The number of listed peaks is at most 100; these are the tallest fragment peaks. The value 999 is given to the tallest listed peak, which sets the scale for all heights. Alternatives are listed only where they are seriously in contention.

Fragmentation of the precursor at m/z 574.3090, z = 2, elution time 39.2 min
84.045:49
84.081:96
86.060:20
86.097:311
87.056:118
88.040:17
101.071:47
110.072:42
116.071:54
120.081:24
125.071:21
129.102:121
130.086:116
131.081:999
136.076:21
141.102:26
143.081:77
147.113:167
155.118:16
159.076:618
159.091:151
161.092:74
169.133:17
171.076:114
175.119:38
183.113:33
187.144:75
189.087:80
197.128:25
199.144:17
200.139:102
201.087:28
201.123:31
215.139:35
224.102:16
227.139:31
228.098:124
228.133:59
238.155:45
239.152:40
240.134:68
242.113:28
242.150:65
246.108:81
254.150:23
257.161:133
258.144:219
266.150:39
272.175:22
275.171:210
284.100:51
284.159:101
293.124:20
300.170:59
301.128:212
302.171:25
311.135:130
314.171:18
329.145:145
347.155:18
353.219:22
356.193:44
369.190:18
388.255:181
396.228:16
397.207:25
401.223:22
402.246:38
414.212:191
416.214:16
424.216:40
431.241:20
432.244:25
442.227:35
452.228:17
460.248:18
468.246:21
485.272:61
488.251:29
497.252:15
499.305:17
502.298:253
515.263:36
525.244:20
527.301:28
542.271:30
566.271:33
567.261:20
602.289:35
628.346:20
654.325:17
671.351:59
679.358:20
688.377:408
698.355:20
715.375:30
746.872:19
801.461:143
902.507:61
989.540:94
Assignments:
y_1 +K: 147.113
y_2 +Q: 275.171
y_3 +I: 388.255
y_4 +N: 502.298
y_5 +W: 688.377
y_6 +L: 801.461
y_7 +T: 902.507
y_8 +S: 989.540
b_2 +SA: 159.076
b_3 +S: 246.108
b_4 +T: 347.155
y_1-H2O: 129.102
y_1-NH3: 130.086
y_2-H2O: 257.161
y_2-NH3: 258.144
y_4-NH3: 485.272
y_5-NH3: 671.351
b_3-H2O: 228.098
b_4-H2O: 329.145
b_5-H2O: 442.227
a_2: 131.081
int. ST-CO: 161.092
int. ST-H2O: 171.076
int. TL-CO: 187.144
int. ST: 189.087
int. TL-H2O: 197.128
int. NI-CO: 200.139
int. TL: 215.139
int. NI: 228.133
int. IQ: 242.150
int. LW-CO: 272.175
int. STL-H2O: 284.159
int. LW: 300.170
int. WN: 301.128
int. STL: 302.171
int. NIQ: 356.193
int. LWN: 414.212
int. STLW: 488.251
int. TLWN: 515.263
int. LWNI: 527.301
int. WNIQ: 542.271
immonium Q-NH3: 84.045
immonium K-NH3: 84.081
immonium L/I: 86.097
immonium N: 87.056
immonium Q: 101.071
immonium W: 159.091
Interpretation: SASTLWNIQK (high, 99%)
Calculated mass: 1146.6033 Da | Mass error: +0.1 ppm | Matched intensity: 81% | Cleavages seen: 8 of 9 | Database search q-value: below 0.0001

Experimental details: Taxonomy: Ovis aries. The digesting enzyme was trypsin. Analysis was carried out on Q Exactive Plus.